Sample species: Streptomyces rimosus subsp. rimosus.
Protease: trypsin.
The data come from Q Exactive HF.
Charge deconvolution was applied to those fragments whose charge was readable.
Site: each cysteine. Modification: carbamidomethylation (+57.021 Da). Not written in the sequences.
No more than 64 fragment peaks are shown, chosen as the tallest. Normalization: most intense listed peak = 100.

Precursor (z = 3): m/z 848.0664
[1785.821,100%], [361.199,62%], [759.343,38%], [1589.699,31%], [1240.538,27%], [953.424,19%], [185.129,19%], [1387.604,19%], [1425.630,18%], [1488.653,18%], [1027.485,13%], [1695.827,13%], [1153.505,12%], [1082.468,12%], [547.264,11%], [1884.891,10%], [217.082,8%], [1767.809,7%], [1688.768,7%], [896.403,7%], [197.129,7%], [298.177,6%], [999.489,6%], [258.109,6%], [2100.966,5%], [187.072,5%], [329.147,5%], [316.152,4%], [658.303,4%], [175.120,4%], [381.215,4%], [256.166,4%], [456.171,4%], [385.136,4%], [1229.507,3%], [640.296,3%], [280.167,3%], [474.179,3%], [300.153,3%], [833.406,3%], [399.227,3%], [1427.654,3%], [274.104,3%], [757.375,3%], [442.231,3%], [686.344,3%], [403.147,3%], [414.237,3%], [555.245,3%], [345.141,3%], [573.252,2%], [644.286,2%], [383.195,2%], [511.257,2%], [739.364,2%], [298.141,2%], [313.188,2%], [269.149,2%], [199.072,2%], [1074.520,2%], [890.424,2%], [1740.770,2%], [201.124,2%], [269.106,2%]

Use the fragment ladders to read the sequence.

The precursor at m/z 848.0664 with charge 3+ has a neutral mass of 2541.177 Da.

y series from the C-terminal end, starting value H2O + H+ (19.018):
y1 175.120: +156.102 = R
y2 361.199: +186.079 = W
y? 547.264: +186.065 = a gap consistent with W, or A + D, or E + G
y? 759.343: +212.079 = a gap consistent with D + P
y? 896.403: +137.060 = H
y? 953.424: +57.021 = G
y? 1082.468: +129.044 = E
y? 1153.505: +71.037 = A
y? 1240.538: +87.033 = S
y? 1387.604: +147.066 = F
y? 1488.653: +101.049 = T
y? 1589.699: +101.046 = T
y? 1688.768: +99.069 = V
y? 1785.821: +97.053 = P
y? 1884.891: +99.070 = V
y? 2100.966: +216.075 = a gap consistent with D + T, or E + S
Interval from the last y ion to the full peptide (MH+): 441.22 = an unread stretch

b series, read from the N-terminus, beginning at a proton (1.007):
b2 185.129: +184.122 = a gap consistent with A + L/I
b3 256.166: +71.037 = A
b4 313.188: +57.022 = G
b5 442.231: +129.043 = E
b7 658.303: +216.072 = a gap consistent with D + T, or E + S
b8 757.375: +99.072 = V

These singly charged ions give only part of the sequence: <gap 184.122>AGE<gap 216.072>VPVTTFSAEGH<gap 212.079><gap 186.065>WR.

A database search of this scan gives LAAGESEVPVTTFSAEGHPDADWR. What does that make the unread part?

LA weighs 184.121, for the gap of 184.122.
SE weighs 216.075, for the gap of 216.072.
PD weighs 212.080, for the gap of 212.079.
AD weighs 186.064, for the gap of 186.065.
The peptide's calculated mass is 2541.177 Da.

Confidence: 99%
Fragment assignments: 175.120 (y1), 185.129 (b2), 187.072 (internal GE), 197.129 (internal VP), 199.072 (internal ES-H2O), 201.124 (internal VT), 217.082 (internal ES), 256.166 (b3), 258.109 (internal AGE), 274.104 (internal GES), 280.167 (internal PVT-H2O), 298.141 (internal SEV-H2O), 298.177 (internal PVT), 313.188 (b4), 316.152 (internal SEV), 329.147 (internal AAGE), 345.141 (internal AGES), 361.199 (y2), 399.227 (internal PVTT), 403.147 (internal GESE), 414.237 (a5), 442.231 (b5), 511.257 (b6-H2O), 547.264 (y4), 640.296 (b7-H2O), 644.286 (y5-H2O), 658.303 (b7), 739.364 (b8-H2O), 757.375 (b8), 759.343 (y6), 896.403 (y7), 953.424 (y8), 1082.468 (y9), 1153.505 (y10), 1240.538 (y11), 1387.604 (y12), 1488.653 (y13), 1589.699 (y14), 1688.768 (y15), 1767.809 (y16-H2O), 1785.821 (y16), 1884.891 (y17), 2100.966 (y19)